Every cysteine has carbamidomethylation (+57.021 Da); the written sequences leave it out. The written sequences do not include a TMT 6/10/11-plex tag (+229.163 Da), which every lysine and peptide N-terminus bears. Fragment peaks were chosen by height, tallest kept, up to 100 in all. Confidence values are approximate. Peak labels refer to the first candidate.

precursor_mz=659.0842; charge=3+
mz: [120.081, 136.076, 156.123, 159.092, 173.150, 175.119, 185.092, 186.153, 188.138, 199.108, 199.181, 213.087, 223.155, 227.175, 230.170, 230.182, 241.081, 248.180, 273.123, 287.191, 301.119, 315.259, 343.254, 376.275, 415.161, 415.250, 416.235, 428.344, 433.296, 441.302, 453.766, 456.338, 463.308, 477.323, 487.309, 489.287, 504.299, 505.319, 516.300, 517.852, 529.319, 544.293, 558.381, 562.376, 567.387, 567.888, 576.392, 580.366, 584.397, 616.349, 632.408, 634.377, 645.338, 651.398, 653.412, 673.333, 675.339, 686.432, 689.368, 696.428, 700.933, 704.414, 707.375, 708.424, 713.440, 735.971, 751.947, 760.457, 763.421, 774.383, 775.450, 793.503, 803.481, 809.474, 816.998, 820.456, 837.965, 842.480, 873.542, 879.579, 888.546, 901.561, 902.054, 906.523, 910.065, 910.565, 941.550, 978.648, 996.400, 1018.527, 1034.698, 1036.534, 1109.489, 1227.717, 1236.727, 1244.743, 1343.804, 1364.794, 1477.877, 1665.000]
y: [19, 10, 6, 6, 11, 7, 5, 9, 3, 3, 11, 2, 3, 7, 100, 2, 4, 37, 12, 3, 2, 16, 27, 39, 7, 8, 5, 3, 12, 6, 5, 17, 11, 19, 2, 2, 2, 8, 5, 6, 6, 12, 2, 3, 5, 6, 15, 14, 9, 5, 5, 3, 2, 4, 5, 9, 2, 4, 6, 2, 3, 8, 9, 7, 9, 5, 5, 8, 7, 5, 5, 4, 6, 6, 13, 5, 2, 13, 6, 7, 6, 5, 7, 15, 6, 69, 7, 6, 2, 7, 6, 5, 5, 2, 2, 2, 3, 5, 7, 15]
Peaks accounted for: 230.170 -> intact tag; 376.275 -> y1; 343.254 -> b1; 477.323 -> y2; 456.338 -> b2; 315.259 -> a1; 576.392 -> y3; 842.480 -> b5; 816.998 -> y10^2; 713.440 -> b4; 584.397 -> b3; 760.457 -> y9^2; 941.550 -> b6; 1034.698 -> y5; 567.888 -> y6^2+i; 517.852 -> y5^2; 567.387 -> y6^2; 751.947 -> y9-NH3^2; 653.412 -> prec-NH3^3; 428.344 -> a2; 696.428 -> y8^2; 558.381 -> y3-H2O
Proposed peptides:
* LLQEEVTKVTK (0.99)
Modified residues: only the fixed ones
Theoretical neutral mass: 1974.2334 Da
Mass error: -1.3 ppm
Share of listed intensity explained: 37%
Cleavages seen: 9 of 10
Protein: Periostin (POSTN, Q15063)
Protein positions: 779-789
Residues the ladder does not order: T7-K8

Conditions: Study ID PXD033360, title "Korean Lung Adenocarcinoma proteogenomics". The analysed material came from Homo sapiens. Protease used: trypsin. The peptide ions were fragmented by HCD; the mass spectrometer was Q Exactive.